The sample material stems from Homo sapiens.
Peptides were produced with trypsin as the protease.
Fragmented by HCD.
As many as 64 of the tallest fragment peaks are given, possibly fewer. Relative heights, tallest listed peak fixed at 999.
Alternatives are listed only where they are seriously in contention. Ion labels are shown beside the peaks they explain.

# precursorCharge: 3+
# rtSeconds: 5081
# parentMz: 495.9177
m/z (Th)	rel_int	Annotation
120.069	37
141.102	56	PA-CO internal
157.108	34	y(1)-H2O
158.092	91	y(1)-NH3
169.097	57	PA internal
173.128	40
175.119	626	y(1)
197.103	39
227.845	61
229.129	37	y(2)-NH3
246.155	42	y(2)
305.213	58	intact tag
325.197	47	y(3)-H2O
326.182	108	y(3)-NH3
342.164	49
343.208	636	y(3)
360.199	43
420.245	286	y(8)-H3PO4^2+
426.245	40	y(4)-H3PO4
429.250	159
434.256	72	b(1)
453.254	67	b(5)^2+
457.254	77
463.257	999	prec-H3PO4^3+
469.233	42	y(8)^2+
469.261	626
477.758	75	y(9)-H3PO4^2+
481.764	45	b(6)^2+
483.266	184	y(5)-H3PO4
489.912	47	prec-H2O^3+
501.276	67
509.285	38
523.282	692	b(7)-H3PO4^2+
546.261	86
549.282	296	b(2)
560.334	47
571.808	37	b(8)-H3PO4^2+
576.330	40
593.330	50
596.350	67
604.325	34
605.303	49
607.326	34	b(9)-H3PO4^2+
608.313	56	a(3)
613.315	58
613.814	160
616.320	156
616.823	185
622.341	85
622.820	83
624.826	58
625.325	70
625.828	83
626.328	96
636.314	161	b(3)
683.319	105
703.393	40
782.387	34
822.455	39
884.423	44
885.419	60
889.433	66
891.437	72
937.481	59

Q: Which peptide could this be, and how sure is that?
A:
- [TMTpro]-EDSLRGT[Phospho]PAR	0.99

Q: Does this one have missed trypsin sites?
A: Count: 1. Location: after R5.

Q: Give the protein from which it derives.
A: Germinal-center associated nuclear protein (MCM3AP, O60318), residues 406 to 415.

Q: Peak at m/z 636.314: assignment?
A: The peak at m/z 636.314 is the ion b(3), which here means the first 3 residues (EDS), charge 1+.